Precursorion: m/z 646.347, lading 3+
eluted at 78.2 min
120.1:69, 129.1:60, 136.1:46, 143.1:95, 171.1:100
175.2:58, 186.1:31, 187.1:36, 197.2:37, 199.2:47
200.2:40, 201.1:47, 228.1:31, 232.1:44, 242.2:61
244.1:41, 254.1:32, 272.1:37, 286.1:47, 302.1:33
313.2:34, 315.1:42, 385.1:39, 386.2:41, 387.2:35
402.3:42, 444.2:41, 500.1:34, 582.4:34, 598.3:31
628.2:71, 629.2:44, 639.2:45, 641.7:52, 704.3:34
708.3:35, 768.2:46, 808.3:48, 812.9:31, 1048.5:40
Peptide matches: {"GLAAGADVSFGSFGLK(+57.02)AVGR": "35%"}
Peak identities: 175.2 (y1) | 232.1 (y2) | 402.3 (y4) | 1048.5 (y10) | 598.3 (y11^2+) | 641.7 (y12^2+) | 812.9 (y16^2+) | 171.1 (b2) | 242.2 (b3) | 313.2 (b4) | 143.1 (a2) | 120.1 (immonium F)

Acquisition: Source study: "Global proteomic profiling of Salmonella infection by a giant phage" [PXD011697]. Taxon: Salmonella phage SPN3US. Digestion of the proteins employed trypsin. Note that the instrument was Orbitrap Fusion Lumos. Expect fragment mass errors of up to 0.5 m/z.